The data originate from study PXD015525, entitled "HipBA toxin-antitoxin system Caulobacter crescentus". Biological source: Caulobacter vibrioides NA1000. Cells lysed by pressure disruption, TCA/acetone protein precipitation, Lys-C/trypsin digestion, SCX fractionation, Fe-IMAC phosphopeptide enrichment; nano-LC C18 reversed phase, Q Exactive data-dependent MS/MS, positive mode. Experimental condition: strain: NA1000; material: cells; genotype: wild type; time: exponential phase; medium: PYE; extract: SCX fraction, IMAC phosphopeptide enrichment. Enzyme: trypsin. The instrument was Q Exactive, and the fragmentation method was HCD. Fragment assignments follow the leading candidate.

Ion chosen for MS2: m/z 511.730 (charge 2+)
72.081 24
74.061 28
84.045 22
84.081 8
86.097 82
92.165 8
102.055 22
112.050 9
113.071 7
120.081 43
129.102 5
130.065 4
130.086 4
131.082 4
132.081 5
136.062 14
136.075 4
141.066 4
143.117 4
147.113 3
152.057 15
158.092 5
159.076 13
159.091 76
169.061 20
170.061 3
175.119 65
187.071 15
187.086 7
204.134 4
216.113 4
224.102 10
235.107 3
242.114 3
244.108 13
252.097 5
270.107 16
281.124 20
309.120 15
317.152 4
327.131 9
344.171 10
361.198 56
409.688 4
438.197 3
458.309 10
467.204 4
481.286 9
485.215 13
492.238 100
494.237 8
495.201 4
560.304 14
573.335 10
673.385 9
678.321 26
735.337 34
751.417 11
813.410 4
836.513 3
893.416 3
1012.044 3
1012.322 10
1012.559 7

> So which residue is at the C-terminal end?
The residue is arginine (R).

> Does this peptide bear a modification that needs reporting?
No reportable modification.

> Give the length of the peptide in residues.
8 residues in total.

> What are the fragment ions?
y1 (175.119); y2 (361.198); y3 (492.238); y4 (678.321); y5 (735.337); y7 (893.416); b2 (187.071); y1-17 (158.092); y2-17 (344.171); y6-18^2+ (409.688); y7-18^2+ (438.197); b2-18 (169.061); b3-18 (270.107); b4-18 (327.131); a1 (102.055); a2 (159.076); internal GW-28 (216.113); internal GW (244.108); T immonium (74.061); E-18 immonium (84.045); W immonium (159.091)

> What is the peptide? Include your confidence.
EGTGWMWR
Probability: 0.99
Next best: none close

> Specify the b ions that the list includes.
b2.

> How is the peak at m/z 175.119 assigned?
The ion observed at m/z 175.119 is y1. It represents the last residue (R), charge 1+.

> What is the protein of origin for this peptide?
NADH-quinone oxidoreductase subunit F (nuoF, A0A0H3C9B9), residues 357 to 364.